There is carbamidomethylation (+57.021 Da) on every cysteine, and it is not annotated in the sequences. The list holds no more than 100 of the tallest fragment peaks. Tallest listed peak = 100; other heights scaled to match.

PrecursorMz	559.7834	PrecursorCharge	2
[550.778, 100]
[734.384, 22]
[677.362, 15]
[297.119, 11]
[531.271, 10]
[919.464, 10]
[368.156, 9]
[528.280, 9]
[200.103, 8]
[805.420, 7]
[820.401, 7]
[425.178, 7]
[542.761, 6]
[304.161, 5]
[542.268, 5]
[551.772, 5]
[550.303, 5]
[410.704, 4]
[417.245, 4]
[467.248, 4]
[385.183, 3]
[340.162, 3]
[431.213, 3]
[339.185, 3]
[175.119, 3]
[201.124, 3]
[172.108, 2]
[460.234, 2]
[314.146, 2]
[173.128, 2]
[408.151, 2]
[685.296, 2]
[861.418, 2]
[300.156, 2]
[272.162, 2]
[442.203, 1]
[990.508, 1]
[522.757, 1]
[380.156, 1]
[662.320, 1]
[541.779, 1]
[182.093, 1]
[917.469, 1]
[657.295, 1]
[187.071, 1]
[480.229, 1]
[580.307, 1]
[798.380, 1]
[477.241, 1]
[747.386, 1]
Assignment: QANAGPYLER 99%
Theoretical neutral mass: 1117.5516 Da
Error: +0.6 ppm
Bonds covered: 9 of 9
Matched peaks: 172.108: a2 | 175.119: y1 | 182.093: b2-H2O | 200.103: b2 | 297.119: b3-NH3 | 304.161: y2 | 314.146: b3 | 339.185: y5++ | 340.162: internal-NAGP | 368.156: b4-NH3 | 385.183: b4 | 417.245: y3 | 425.178: b5-NH3 | 442.203: b5 | 460.234: y8++ | 550.778: precursor-H2O++ | 580.307: y4 | 677.362: y5 | 685.296: b7-NH3 | 734.384: y6 | 798.380: b8-NH3 | 805.420: y7 | 919.464: y8 | 990.508: y9

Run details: Sample conditions: run type: standard. Method used for fragmentation: HCD. Origin: chemical peptide synthesis.